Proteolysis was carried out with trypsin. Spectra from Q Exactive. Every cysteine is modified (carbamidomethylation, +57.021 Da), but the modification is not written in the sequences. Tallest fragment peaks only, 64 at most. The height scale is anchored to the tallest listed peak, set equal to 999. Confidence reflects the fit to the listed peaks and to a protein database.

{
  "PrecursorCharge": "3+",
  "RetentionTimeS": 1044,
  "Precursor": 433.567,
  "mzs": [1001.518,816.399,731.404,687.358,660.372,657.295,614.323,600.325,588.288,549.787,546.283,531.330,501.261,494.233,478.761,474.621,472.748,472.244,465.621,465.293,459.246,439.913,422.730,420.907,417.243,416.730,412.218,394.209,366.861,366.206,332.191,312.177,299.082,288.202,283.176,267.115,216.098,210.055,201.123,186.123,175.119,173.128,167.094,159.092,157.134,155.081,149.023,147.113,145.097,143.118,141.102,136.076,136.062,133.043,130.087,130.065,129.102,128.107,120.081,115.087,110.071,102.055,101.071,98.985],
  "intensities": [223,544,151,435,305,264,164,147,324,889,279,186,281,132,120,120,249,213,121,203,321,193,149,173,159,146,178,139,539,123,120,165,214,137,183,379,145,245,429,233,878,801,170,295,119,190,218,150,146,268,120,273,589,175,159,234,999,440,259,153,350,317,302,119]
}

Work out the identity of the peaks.
175.119 = y1 +R, 312.177 = y2 +H, 459.246 = y3 +F, 588.288 = y4 +E, 687.358 = y5 +V, 816.399 = y6 +E, 472.748 = y7^2 +K, 1001.518 = y8 +G, 501.261 = y8^2, 549.787 = y9^2 +P, 366.861 = y9^3, 201.123 = b2 +VT, 173.128 = a2, 283.176 = PGK internal, 412.218 = PGKE internal, 102.055 = Imm-E, 110.071 = Imm-H, 120.081 = Imm-F

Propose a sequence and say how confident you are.
- VTPGKEVEFHR [near certain]